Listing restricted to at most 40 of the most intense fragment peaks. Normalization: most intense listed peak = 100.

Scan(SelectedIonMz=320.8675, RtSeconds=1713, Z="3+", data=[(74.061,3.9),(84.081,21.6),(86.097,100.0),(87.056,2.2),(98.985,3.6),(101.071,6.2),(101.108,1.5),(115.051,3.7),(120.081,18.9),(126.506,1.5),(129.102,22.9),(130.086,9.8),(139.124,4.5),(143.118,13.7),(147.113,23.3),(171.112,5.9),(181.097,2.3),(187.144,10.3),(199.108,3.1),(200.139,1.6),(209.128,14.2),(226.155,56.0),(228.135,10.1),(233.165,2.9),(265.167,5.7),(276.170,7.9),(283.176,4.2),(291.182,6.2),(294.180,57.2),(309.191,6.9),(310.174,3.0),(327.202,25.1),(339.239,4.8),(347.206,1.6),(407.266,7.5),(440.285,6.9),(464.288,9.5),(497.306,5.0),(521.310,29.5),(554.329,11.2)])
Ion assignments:
74.061,y(1)++
84.081,Imm-K-NH3
86.097,Imm-L/I
87.056,internal GG-CO
101.108,a(1)
115.051,internal GG
120.081,Imm-F
129.102,y(1)-H2O
130.086,y(1)-NH3
143.118,internal LG-CO
147.113,y(1)
171.112,internal LG
181.097,internal PT-H2O
199.108,internal PT
209.128,b(2)-NH3
226.155,b(2)
228.135,internal LGG
276.170,y(2)-H2O
294.180,y(2)
309.191,b(3)-H2O
310.174,b(3)-NH3
327.202,b(3)
407.266,y(3)
440.285,b(4)
464.288,y(4)
497.306,b(5)
521.310,y(5)
554.329,b(6)
Best candidate: KPTLGGIFK
Chance of being right: 98%
Alternatives: n/a
PTMs: none | Molecular formula: C46H77N11O11 | Theoretical neutral mass: 959.5804 Da | Error: +0.3 ppm | Matched intensity: 90% | Bond coverage: 7 of 8 | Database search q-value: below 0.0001 | Organism: Sordaria macrospora | Precursor neutral mass: 959.581 Da | Order not fixed by the main ion series: K1-P2

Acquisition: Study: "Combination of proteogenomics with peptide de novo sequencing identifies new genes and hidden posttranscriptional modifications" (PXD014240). Sample: Sordaria macrospora. Conditions of this sample: strain: R19027 (wild type); genotype: wild type; genome: PRJNA391581; material: mycelium; time: 7 days; medium: BMM liquid medium; method: trypsin digestion, pH 8. The protein sample was treated with trypsin for digestion.